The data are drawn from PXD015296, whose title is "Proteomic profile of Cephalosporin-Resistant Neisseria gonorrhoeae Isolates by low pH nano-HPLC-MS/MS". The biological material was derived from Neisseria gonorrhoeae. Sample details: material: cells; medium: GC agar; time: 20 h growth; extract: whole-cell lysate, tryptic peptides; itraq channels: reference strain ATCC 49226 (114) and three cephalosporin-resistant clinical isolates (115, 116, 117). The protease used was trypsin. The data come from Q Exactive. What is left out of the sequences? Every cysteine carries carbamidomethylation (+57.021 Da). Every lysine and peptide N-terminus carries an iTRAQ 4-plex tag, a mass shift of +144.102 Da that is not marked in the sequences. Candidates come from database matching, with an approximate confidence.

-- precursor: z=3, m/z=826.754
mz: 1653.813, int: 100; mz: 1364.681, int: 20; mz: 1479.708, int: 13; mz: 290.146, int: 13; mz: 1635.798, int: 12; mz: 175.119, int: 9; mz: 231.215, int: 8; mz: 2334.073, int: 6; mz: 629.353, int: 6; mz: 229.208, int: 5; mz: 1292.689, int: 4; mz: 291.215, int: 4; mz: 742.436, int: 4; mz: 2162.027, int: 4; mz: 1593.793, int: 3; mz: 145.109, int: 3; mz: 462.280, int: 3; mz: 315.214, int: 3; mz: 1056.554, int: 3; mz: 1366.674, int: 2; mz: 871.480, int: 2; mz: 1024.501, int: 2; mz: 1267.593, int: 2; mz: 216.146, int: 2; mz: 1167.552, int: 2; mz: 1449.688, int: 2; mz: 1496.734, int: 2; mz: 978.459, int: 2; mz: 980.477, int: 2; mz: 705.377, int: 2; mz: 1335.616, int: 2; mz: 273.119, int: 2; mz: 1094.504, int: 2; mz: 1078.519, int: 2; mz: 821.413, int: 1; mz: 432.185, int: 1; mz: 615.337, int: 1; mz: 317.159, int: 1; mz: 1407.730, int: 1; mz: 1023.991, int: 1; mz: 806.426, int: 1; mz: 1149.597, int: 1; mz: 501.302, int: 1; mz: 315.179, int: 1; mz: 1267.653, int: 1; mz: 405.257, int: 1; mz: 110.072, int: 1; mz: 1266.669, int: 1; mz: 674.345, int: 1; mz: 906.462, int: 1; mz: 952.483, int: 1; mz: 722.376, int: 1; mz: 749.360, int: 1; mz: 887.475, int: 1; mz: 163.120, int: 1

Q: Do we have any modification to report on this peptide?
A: Modifications to report: none.

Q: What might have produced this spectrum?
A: AVWQLEQGASDAGTNTGWGNK
ID confidence: fairly confident, 90%

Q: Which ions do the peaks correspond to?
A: intact tag = 145.109; b1 = 216.146; y1 = 291.215; b2 = 315.214; y2 = 405.257; y3 = 462.280; b4 = 629.353; y5 = 705.377; b5 = 742.436; y6 = 806.426; b6 = 871.480; y18-H2O++ = 980.477; b8 = 1056.554; y14 = 1479.708

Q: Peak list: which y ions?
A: y1, y2, y3, y5, y6 and y14.

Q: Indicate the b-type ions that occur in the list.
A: b1, b2, b4, b5, b6 and b8.

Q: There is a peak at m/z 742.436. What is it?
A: m/z 742.436: b5, the first 5 residues (AVWQL), charge 1+.